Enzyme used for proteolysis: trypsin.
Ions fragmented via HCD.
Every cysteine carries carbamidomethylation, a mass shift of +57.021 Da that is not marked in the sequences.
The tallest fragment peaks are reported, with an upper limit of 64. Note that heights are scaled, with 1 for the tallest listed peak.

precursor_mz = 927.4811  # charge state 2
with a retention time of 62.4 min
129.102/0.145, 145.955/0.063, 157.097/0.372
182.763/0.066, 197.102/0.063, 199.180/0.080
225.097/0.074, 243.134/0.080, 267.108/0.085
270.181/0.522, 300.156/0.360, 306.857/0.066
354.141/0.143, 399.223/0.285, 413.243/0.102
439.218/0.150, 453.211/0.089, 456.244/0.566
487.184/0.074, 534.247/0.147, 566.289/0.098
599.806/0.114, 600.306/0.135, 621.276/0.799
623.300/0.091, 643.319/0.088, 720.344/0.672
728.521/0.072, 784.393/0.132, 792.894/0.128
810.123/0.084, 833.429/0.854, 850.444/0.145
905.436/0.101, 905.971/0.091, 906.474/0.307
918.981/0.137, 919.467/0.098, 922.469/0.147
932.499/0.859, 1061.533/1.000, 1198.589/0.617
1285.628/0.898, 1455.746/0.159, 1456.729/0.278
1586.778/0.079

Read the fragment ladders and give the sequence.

Neutral precursor mass: 1852.948 Da, from m/z 927.4811 at charge 2+.

y series from the C-terminal end, starting value H2O + H+ (19.018):
y 534.247: +515.229 = unidentified residues
y 621.276: +87.029 = S
y 720.344: +99.068 = V
y 833.429: +113.085 = L/I
y 932.499: +99.070 = V
y 1061.533: +129.034 = E
y 1198.589: +137.056 = H
y 1285.628: +87.039 = S
y 1455.746: +170.118 = possibly A + V, or G + L/I
Beyond the last y ion, up to the whole peptide (MH+): 398.21 = unidentified residues

b series, read from the N-terminus, beginning at a proton (1.007):
b 157.097: +156.090 = possibly R, or G + V
b 270.181: +113.084 = L/I
b 399.223: +129.042 = E
b 456.244: +57.021 = G
b 922.469: +466.225 = unidentified residues

Joining the ladders at b 456.244 and y 1285.628: 113.09 = L/I

These singly charged ions give only part of the sequence: <gap 156.090>LEGLSHEVLVS<gap 515.229>. L stands for leucine or isoleucine, which have the same mass.

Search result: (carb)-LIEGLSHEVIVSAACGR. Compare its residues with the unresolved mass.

156.090 = (carb)-L (calculated 156.090)
515.229 = AAC(cam)GR (calculated 515.227)
Whole peptide: calculated 1852.947 Da, measured 1852.948.

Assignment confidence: very strong, 99%
Peak annotations: [(129.10, "a1"), (157.10, "b1"), (197.10, "int. SH-CO"), (225.10, "int. SH"), (243.13, "int. IE"), (267.11, "int. HE"), (270.18, "b2"), (300.16, "int. IEG"), (354.14, "int. SHE"), (399.22, "b3"), (453.21, "int. SHEV"), (456.24, "b4"), (534.25, "y5"), (599.81, "y11(2+)"), (600.31, "y11(2+)+i"), (621.28, "y6"), (643.32, "y12(2+)"), (720.34, "y7"), (792.89, "y15(2+)"), (833.43, "y8"), (922.47, "b8"), (932.50, "y9"), (1061.53, "y10"), (1198.59, "y11"), (1285.63, "y12"), (1455.75, "y14")]